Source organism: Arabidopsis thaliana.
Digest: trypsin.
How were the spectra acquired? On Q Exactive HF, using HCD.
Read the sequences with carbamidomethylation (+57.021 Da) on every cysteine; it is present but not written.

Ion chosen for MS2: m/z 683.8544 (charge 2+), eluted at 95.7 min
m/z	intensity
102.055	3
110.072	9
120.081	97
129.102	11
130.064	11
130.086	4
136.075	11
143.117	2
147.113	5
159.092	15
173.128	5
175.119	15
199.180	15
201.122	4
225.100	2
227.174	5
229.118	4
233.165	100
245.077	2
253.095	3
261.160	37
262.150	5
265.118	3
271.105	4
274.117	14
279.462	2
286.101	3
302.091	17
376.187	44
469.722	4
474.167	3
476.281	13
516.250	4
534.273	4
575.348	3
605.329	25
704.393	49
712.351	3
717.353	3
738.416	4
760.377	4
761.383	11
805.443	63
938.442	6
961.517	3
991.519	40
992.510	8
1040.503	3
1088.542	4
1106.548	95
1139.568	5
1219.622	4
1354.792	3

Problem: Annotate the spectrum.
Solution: 175.119 y1 +R; 262.150 y2 +S; 476.281 y4 +TL; 605.329 y5 +E; 704.393 y6 +V; 805.443 y7 +T; 991.519 y8 +W; 1106.548 y9 +D; 1219.622 y10 +L; 261.160 b2 +FL; 376.187 b3 +D; 1088.542 y9-H2O; 233.165 a2; 173.128 TV-CO internal; 201.122 TV internal; 229.118 LD internal; 102.055 imm E; 120.081 imm F; 159.092 imm W

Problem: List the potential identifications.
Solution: FLDWTVETLSR (high)

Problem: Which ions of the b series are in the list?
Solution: b2 and b3.

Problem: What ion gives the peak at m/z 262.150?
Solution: The identity of the m/z 262.150 peak is y2: the last 2 residues (SR), charge 1+.

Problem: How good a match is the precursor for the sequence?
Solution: We calculate m/z 683.8537, so the error is +1.0 ppm.

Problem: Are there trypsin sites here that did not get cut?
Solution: It has none.